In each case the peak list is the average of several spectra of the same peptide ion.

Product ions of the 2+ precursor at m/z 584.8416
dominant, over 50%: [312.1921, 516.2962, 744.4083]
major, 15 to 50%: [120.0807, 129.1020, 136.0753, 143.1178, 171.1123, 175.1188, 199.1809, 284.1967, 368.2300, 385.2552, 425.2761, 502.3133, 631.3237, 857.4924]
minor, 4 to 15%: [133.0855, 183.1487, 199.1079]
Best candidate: [Formyl]-IGLLLDMPLR
P(correct): 99%
Modified residues: formylation on the N-terminus
Molecular formula: C53H93N13O14S
Calculated monoisotopic mass: 1167.6686 Da
Share of listed intensity explained: 75%
Bonds covered: 7 of 9
Residues the ladder does not order: I1-G2, P8-L9
Annotated peaks:
  175.1188 y1
  385.2552 y3
  516.2962 y4
  631.3237 y5
  744.4083 y6
  857.4924 y7
  199.1079 b2
  312.1921 b3
  425.2761 b4
  368.2300 y3-17
  171.1123 a2
  284.1967 a3

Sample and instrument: Sample source (organism): Escherichia coli. The experiment used HCD for fragmentation.